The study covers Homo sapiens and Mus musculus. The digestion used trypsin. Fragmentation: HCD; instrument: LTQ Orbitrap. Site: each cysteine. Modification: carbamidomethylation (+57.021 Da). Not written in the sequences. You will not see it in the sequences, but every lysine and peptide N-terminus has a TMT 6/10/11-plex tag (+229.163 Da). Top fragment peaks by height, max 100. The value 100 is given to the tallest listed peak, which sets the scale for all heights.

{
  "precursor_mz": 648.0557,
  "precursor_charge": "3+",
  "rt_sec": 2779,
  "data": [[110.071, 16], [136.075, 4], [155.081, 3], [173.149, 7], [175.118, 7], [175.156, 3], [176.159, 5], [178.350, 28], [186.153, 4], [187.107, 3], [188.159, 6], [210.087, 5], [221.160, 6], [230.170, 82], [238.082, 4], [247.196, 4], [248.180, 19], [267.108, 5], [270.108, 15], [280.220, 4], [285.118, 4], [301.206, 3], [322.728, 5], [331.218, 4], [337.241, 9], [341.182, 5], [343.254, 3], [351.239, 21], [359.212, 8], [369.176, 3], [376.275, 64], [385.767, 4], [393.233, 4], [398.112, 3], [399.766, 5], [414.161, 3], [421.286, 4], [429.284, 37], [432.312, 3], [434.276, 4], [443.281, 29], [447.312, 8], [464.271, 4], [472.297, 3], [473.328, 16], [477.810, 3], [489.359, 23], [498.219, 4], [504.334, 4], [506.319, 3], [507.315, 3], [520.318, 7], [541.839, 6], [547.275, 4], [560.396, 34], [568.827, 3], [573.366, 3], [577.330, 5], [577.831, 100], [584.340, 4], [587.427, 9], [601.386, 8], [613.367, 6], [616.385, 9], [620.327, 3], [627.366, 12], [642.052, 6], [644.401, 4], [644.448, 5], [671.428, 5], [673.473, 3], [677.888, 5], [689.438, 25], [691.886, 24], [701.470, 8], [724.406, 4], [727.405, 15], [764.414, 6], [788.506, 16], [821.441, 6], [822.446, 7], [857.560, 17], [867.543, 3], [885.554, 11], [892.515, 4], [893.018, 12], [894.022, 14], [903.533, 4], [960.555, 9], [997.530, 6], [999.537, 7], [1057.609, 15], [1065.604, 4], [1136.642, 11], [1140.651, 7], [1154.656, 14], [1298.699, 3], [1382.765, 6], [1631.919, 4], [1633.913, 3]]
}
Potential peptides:
1. KGGPSPGDVEAIK (confidence 99%)
Modified residues: only the fixed ones
Calculated mass: 1941.1504 Da
Mass error: -2.6 ppm
Matched intensity: 60%
Organism: Homo sapiens
Neutral mass: 1941.145 Da
Fragment annotation:
b8^2+ 577.831
whole tag 230.170
y1 376.275
y3 560.396
b5^2+ 443.281
y4 689.438
b10^2+ 691.886
y2 489.359
b3^2+ 351.239
a5 857.560
y5 788.506
int PGD 270.108
b11^2+ 727.405
y8 1057.609
b8 1154.656
b9^2+ 627.366
b8-18 1136.642
b5 885.554
y7 960.555
b1 587.427
b3 701.470
b7^2+ 520.318
precursor-18^3+ 642.052
b10 1382.765
b2 644.448
b2^2+ 322.728
y4-18 671.428
b4^2+ 399.766
b5-18^2+ 434.276
y6 903.533
int PGDVE 498.219
b8-18^2+ 568.827
int PGDV 369.176
a3 673.473
int GP 155.081
b5-18 867.543